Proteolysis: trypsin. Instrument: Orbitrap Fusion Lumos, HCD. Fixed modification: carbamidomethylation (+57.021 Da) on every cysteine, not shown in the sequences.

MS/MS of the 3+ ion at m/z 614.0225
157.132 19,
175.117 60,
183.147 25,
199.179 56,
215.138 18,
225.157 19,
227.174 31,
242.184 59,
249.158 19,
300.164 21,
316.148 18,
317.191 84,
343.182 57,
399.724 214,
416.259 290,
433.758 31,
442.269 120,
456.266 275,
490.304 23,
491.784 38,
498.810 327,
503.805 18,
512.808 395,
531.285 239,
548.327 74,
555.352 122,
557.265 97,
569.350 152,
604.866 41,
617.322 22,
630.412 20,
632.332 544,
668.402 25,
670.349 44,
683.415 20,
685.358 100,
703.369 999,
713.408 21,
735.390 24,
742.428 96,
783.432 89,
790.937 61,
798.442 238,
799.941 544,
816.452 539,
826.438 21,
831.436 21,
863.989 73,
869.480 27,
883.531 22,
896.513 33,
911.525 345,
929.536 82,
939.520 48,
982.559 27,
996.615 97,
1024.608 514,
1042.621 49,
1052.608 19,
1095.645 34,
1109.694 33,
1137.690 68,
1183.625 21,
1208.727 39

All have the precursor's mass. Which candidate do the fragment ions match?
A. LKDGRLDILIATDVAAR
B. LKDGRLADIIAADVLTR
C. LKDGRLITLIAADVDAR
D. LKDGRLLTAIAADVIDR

Candidate A.

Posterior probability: 99%
Peak labels:
y1: 175.117
y3: 317.191
y4: 416.259
y5: 531.285
y6: 632.332
y7: 703.369
y8: 816.452
y9: 929.536
y10: 1042.621
y14++: 742.428
y15++: 799.941
y16++: 863.989
b2: 242.184
b6: 683.415
b7: 798.442
b7++: 399.724
b8: 911.525
b8++: 456.266
b9: 1024.608
b9++: 512.808
b10: 1137.690
b10++: 569.350
b11: 1208.727
b11++: 604.866
y3-NH3: 300.164
y7-H2O: 685.358
y7-H2O++: 343.182
y15-H2O++: 790.937
b2-NH3: 225.157
b9-H2O++: 503.805
a8: 883.531
a9: 996.615
a10: 1109.694
int IL-CO: 199.179
int IL: 227.174
int TDV: 316.148